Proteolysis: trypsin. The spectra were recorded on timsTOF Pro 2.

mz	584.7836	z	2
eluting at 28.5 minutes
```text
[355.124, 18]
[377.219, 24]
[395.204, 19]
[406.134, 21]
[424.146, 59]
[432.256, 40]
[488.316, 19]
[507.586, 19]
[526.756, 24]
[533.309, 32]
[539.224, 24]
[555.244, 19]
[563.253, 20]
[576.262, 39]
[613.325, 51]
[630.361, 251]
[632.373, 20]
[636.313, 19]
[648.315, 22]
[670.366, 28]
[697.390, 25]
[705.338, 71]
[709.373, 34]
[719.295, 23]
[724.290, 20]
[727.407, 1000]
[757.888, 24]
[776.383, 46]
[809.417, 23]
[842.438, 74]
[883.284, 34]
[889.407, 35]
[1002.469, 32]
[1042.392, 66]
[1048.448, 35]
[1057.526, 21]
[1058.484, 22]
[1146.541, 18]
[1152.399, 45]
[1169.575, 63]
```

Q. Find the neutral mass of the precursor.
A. Result 1167.553 Da; calc: (m/z − 1.00728) × 2.

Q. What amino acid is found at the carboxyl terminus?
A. Arginine, i.e. R.

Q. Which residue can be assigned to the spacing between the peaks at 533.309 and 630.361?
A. The gap is 97.052, which matches proline (P), residue mass 97.053.

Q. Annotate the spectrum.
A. 432.256: y4, 533.309: y5, 630.361: y6, 727.407: y7, 842.438: y8, 1057.526: y11, 613.325: y6-NH3, 424.146: b5-H2O, 719.295: b8-H2O, 889.407: b10-H2O, 576.262: parent-NH3(2+)

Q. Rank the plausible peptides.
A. [Gln->pyro-Glu]-QGASDPPTVASR [0.99]

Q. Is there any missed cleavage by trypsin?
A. None present.

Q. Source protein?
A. Ladinin-1 (LAD1, O00515), residues 324 to 335.

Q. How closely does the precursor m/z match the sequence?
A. The deviation from the calculated m/z of 584.7833 is +0.5 ppm.

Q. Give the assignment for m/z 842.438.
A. mz=842.438; ion=y8; description=the last 8 residues (DPPTVASR), charge 1+